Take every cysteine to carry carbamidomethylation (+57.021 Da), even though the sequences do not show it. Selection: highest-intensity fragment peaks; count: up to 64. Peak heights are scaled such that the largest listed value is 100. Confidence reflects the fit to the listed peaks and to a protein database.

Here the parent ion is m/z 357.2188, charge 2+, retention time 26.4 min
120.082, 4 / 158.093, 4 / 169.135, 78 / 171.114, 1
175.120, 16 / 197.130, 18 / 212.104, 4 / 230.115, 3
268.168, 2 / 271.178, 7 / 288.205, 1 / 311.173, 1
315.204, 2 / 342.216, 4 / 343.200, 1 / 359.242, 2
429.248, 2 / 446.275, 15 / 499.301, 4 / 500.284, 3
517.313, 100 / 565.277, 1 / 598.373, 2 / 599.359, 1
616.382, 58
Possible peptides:
  PVASALR (0.99)
Modified residues: none | Molecular formula: C31H56N10O9 | Precursor error: -0.2 ppm | Share of listed intensity explained: 98% | Measured neutral mass: 712.423 Da | Residues whose order the peaks leave open: none
Explained peaks:
120.082, 4 <none> / 158.093, 4 <y1-NH3> / 169.135, 78 <a2> / 171.114, 1 <internal-VA>
175.120, 16 <y1> / 197.130, 18 <b2> / 212.104, 4 <internal-ASA-H2O> / 230.115, 3 <internal-ASA>
268.168, 2 <b3> / 271.178, 7 <y2-NH3> / 288.205, 1 <y2> / 311.173, 1 <none>
315.204, 2 <none> / 342.216, 4 <y3-NH3> / 343.200, 1 <internal-ASAL> / 359.242, 2 <y3>
429.248, 2 <y4-NH3> / 446.275, 15 <y4> / 499.301, 4 <y5-H2O> / 500.284, 3 <y5-NH3>
517.313, 100 <y5> / 565.277, 1 <none> / 598.373, 2 <y6-H2O> / 599.359, 1 <y6-NH3>
616.382, 58 <y6>

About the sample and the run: Material from Trichoplusia ni was analysed. Complexes overexpressed in High Five cells, purified by HisTrap and size-exclusion chromatography; in-solution urea denaturation, DTT/IAA, digestion with trypsin, LysC or AspN (semi-specific N-terminal search); Orbitrap Exploris 480. The sample: strain: High Five cells; material: purified recombinant human UBR4/KCMF1/CALM1 complex with copurified insect proteins; extract: HisTrap affinity and size-exclusion purification. Cleaved with trypsin. Data were collected with HCD fragmentation on Orbitrap Exploris 480.